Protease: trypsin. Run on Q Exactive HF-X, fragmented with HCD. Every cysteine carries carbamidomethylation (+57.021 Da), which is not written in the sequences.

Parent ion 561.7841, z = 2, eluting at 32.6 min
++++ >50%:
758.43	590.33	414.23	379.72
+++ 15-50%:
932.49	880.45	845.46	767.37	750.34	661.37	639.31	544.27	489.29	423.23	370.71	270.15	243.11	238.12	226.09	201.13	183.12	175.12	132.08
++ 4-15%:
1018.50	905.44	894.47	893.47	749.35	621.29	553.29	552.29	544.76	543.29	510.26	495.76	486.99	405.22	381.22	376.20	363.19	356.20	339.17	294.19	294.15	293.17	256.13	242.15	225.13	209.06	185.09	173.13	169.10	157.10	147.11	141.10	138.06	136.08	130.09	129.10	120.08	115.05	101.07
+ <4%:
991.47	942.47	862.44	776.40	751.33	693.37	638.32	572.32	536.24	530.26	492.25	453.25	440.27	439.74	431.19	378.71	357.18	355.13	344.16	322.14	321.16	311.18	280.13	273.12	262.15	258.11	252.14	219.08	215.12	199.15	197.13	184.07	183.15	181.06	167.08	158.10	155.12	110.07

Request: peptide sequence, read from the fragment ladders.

For the precursor at m/z 561.7841 in charge state 2+, the neutral mass is 1121.554 Da.

y ions: C-terminus first, starting mass water plus a proton (19.018):
y1 147.11: +128.09 = K
y2 294.19: +147.08 = F
y3 381.22: +87.03 = S
y4 510.26: +129.04 = E
y5 639.31: +129.05 = E
y6 767.37: +128.06 = Q
y7 880.45: +113.08 = L/I
MH+ - last y ion: 242.11 = a gap consistent with E + L/I, or N + Q

b series, read from the N-terminus, beginning at a proton (1.007):
b2 243.11: +242.10 = a gap consistent with N + Q
b3 356.20: +113.09 = L/I

That gives [242.10 Da]LQEESFK; these steps do not settle the rest. Mass does not tell L from I, so L stands for either.

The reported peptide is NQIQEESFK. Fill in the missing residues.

242.10: NQ, 242.102 by calculation
The peptide's calculated mass is 1121.535 Da.

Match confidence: 0.99
Ions assigned:
ion	m/z
immonium Q	101.07
immonium F	120.08
y1-H2O	129.10
y1-NH3	130.09
y1	147.11
a2	215.12
b2-NH3	226.09
b2	243.11
y2	294.19
b3-NH3	339.17
b3	356.20
y3	381.22
y4-H2O	492.25
y8-H2O^2	495.76
y4	510.26
y5	639.31
y6-H2O	749.35
y6-NH3	750.34
y6	767.37
y7-H2O	862.44
y7	880.45